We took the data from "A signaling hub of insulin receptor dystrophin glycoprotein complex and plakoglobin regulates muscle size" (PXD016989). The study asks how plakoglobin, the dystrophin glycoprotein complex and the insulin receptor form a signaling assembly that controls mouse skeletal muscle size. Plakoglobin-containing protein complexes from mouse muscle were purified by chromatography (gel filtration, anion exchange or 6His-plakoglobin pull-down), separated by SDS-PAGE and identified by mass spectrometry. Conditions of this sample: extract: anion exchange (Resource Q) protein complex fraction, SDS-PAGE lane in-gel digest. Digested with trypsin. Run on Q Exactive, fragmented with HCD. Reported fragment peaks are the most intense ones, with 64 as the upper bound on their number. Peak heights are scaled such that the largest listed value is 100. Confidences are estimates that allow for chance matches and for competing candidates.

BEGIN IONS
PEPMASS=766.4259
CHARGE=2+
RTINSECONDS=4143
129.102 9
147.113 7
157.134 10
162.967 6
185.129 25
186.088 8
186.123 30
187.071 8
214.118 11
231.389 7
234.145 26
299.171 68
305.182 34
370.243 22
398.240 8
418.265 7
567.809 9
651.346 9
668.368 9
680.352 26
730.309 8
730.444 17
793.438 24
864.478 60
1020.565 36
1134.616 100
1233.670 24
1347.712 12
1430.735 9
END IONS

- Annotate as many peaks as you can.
  129.10 y1-H2O, 147.11 y1, 157.13 a2, 185.13 b2, 186.09 internal AN, 186.12 internal NV-CO, 214.12 internal NV, 234.15 y2, 299.17 b3, 305.18 y3, 370.24 a4, 398.24 b4, 418.27 y4, 567.81 y10^2, 651.35 b6-NH3, 668.37 b6, 680.35 y6, 793.44 y7, 864.48 y8, 1020.57 y9, 1134.62 y10, 1233.67 y11, 1347.71 y12

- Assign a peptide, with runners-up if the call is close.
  {"IANVNK(fo)ALDFIASK": 0.90}

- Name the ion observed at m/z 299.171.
  What appears at m/z 299.171 is b3, namely the first 3 residues (IAN), charge 1+.